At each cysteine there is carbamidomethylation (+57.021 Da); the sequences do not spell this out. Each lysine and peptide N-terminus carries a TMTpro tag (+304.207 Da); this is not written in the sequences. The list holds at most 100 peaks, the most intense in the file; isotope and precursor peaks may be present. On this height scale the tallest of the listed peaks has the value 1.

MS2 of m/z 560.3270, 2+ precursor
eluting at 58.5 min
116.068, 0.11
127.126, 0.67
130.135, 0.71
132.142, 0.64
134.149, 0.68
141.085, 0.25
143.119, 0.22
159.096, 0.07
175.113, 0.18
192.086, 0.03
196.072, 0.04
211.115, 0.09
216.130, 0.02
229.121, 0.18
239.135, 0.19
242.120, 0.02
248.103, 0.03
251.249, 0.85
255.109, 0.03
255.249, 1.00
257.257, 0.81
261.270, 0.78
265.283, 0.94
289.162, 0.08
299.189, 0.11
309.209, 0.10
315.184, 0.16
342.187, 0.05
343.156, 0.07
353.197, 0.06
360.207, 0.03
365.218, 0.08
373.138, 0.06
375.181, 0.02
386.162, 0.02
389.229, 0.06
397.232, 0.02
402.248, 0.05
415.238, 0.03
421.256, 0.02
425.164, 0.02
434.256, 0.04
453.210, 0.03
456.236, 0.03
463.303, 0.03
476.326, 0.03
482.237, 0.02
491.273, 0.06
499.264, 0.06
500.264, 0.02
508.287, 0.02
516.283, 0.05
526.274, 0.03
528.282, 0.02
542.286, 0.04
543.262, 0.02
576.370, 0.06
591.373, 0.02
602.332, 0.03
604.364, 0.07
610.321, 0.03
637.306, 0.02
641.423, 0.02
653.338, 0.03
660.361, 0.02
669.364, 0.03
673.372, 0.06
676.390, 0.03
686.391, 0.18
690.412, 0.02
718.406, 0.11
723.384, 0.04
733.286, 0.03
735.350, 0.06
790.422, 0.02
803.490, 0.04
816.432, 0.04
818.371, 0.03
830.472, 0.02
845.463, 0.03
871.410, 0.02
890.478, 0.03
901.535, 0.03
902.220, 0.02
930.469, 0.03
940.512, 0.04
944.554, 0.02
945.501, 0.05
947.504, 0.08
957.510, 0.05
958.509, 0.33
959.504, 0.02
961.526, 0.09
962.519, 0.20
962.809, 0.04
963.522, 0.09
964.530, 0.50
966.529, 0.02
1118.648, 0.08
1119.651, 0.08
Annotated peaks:
* 127.126 = tag reporter
* 130.135 = tag reporter
* 132.142 = tag reporter
* 134.149 = tag reporter
* 289.162 = y2
* 315.184 = y5^2+
* 402.248 = y3
* 434.256 = b1
* 491.273 = b2
* 499.264 = y4-NH3
* 500.264 = y4-NH3 13C
* 516.283 = y4
* 576.370 = a3
* 604.364 = b3
* 669.364 = y6-NH3
* 686.391 = y6
* 690.412 = a4
* 718.406 = b4
Candidates:
1) EGININR	fairly high
Modified residues: only the fixed ones
Formula: C41[13C]7H83N13[15N]2O15
Precursor mass error: +2.3 ppm
Intensity explained: 28%
Bond coverage: 5 of 6
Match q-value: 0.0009
Order not shown by the fragments: N6-R7

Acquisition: The analysed material came from Cricetulus griseus. Conditions of this sample: run type: fraction series; strain: CHO-K1 GS; material: cells; extract: tryptic peptides, high pH reversed-phase fraction; fraction: fraction 2. The proteins were cleaved with trypsin. Data were collected on timsTOF Pro.